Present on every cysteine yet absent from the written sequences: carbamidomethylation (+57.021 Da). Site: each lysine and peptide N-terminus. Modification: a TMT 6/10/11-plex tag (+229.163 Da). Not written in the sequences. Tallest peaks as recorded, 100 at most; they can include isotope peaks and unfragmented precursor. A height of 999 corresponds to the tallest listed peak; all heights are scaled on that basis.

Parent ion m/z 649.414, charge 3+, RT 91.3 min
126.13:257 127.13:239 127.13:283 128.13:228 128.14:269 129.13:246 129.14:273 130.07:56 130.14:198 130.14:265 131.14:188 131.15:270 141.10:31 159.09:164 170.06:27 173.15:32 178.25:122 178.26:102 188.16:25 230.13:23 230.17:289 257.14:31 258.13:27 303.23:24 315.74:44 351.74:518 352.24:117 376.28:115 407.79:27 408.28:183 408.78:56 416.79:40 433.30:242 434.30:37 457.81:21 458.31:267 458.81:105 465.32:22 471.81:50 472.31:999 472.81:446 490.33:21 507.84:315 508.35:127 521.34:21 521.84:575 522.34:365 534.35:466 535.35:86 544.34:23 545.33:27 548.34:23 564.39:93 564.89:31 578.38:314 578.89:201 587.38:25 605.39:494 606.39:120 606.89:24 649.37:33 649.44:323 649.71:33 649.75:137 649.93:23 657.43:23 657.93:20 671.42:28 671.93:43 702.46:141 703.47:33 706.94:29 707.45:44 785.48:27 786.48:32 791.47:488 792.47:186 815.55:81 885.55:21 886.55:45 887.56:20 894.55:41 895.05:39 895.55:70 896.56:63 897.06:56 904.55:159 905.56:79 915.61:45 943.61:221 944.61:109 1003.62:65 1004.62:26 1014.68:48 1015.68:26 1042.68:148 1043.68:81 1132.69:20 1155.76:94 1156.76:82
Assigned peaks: {"126.13": "reporter ion", "127.13": "reporter ion", "127.13": "reporter ion", "128.13": "reporter ion", "128.14": "reporter ion", "129.13": "reporter ion", "129.14": "reporter ion", "130.14": "reporter ion", "130.14": "reporter ion", "131.14": "reporter ion", "131.15": "reporter ion", "159.09": "immonium W", "230.13": "int(WA-CO)", "230.17": "tag ion", "258.13": "int(WA)", "351.74": "b(2)^2", "352.24": "b(2)^2 13C", "376.28": "y(1)", "408.28": "b(3)^2", "408.78": "b(3)^2 13C", "433.30": "y(2)", "434.30": "y(2) 13C", "472.31": "b(4)^2", "472.81": "b(4)^2 13C", "521.84": "b(5)^2", "522.34": "b(5)^2 13C", "534.35": "y(3)", "535.35": "y(3) 13C", "578.38": "b(6)^2", "578.89": "b(6)^2 13C", "587.38": "y(4)-H2O", "605.39": "y(4)", "606.39": "y(4) 13C", "671.42": "b(7)^2", "671.93": "b(7)^2 13C", "702.46": "b(2)", "703.47": "b(2) 13C", "706.94": "b(8)^2", "707.45": "b(8)^2 13C", "791.47": "y(5)", "792.47": "y(5) 13C", "815.55": "b(3)", "886.55": "y(6)-H2O", "887.56": "y(6)-H2O 13C", "904.55": "y(6)", "905.56": "y(6) 13C", "915.61": "a(4)", "943.61": "b(4)", "944.61": "b(4) 13C", "1003.62": "y(7)", "1004.62": "y(7) 13C", "1014.68": "a(5)", "1015.68": "a(5) 13C", "1042.68": "b(5)", "1043.68": "b(5) 13C", "1155.76": "b(6)", "1156.76": "b(6) 13C"}
Peptide: KDIQVIWATGK
How sure: 99%
PTMs: only the fixed ones
Formula: C82[13C]12H155N18[15N]3O22
Bond coverage: 9 of 10
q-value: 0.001
Protein: UDP-N-acetylglucosamine--N-acetylmuramyl-(pentapeptide) pyrophosphoryl-undecaprenol N-acetylglucosamine transferase (murG, B8FT56)
Location: 217-227
Species: Desulfitobacterium hafniense
Observed mass: 1945.220 Da
Residues the ladder does not order: K1-D2

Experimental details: In terms of species, the sample is from Desulfitobacterium hafniense DCB-2. Conditions of this sample: strain: DCB-2; material: cells; extract: OFF-Gel peptide fraction; fraction: 11. The peptides result from digestion with trypsin. For these measurements the instrument was Orbitrap Fusion Lumos and fragmentation was done by HCD.